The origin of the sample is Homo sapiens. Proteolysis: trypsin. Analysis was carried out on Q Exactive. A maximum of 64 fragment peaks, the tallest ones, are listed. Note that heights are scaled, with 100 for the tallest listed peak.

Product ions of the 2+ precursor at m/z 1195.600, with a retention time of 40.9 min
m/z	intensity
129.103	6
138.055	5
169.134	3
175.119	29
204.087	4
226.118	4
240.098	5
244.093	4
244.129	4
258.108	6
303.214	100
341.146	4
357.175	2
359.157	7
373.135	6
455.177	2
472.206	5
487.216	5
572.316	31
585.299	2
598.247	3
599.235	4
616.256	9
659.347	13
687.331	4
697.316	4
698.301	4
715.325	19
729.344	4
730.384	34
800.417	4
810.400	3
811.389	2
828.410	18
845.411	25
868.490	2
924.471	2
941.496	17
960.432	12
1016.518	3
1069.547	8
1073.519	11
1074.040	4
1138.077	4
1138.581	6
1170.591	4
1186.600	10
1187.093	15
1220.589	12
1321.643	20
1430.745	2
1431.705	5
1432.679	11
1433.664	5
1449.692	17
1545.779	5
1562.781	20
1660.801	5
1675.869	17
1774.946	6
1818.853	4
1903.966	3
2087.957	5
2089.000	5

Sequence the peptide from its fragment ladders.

The precursor has m/z 1195.600 and charge 2+, which gives a neutral mass of 2389.185 Da.

In the y series, reading runs from the C-terminus and begins at water plus a proton (19.018):
y1 175.119: +156.101 = R
y2 303.214: +128.095 = K
y? 572.316: +269.102 = unidentified residues
y? 659.347: +87.031 = S
y? 730.384: +71.037 = A
y? 845.411: +115.027 = D
y? 960.432: +115.021 = D
y? 1073.519: +113.087 = L/I
y? 1220.589: +147.070 = F
y? 1321.643: +101.054 = T
y? 1449.692: +128.049 = Q
y? 1562.781: +113.089 = L/I
y? 1675.869: +113.088 = L/I
y? 1774.946: +99.077 = V
Remainder from the last y ion to MH+: 615.25 = unidentified residues

b series, read from the N-terminus, starting from a proton (1.007):
b2 244.129: +243.122 = a gap, perhaps D + K, or R + S
b3 359.157: +115.028 = D
b4 487.216: +128.059 = Q
b5 616.256: +129.040 = E
b6 715.325: +99.069 = V
b7 828.410: +113.085 = L/I
b8 941.496: +113.086 = L/I
b9 1069.547: +128.051 = Q
b10 1170.591: +101.044 = T
b12 1430.745: +260.154 = a gap, perhaps F + L/I
b13 1545.779: +115.034 = D
b14 1660.801: +115.022 = D
b16 1818.853: +158.052 = a gap, perhaps A + S, or G + T
b? 2087.957: +269.104 = unidentified residues
How far from the last b ion to MH+ minus water? 284.23 = unidentified residues

Reading, N- to C-terminus: {243.122}DQEVLLQTFLDDAS{269.104}KR (unresolved stretches are given as masses). L = Leu or Ile.

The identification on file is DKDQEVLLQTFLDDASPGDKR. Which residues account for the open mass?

DK weighs 243.122, for the gap of 243.122.
PGD weighs 269.101, for the gap of 269.104.
Whole peptide: calculated 2389.176 Da, measured 2389.185.

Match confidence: 0.99
Annotated peaks: 175.119 y1, 226.118 b2-H2O, 240.098 int(QE-H2O), 244.093 int(DQ), 244.129 b2, 258.108 int(QE), 303.214 y2, 341.146 b3-H2O, 357.175 int(QEV), 359.157 b3, 373.135 int(DQE), 472.206 int(DQEV), 487.216 b4, 572.316 y5, 598.247 b5-H2O, 599.235 b5-NH3, 616.256 b5, 659.347 y6, 687.331 a6, 697.316 b6-H2O, 698.301 b6-NH3, 715.325 b6, 730.384 y7, 800.417 a7, 810.400 b7-H2O, 811.389 b7-NH3, 828.410 b7, 845.411 y8, 924.471 b8-NH3, 941.496 b8, 960.432 y9, 1016.518 y18^2, 1069.547 b9, 1073.519 y10, 1074.040 y19^2, 1138.077 y20^2, 1138.581 y20^2 M+1, 1170.591 b10, 1186.600 precursor-H2O^2, 1187.093 precursor-NH3^2, 1220.589 y11, 1321.643 y12, 1430.745 b12, 1431.705 y13-H2O, 1432.679 y13-NH3, 1449.692 y13, 1545.779 b13, 1562.781 y14, 1660.801 b14, 1675.869 y15, 1774.946 y16, 1818.853 b16, 1903.966 y17, 2087.957 b19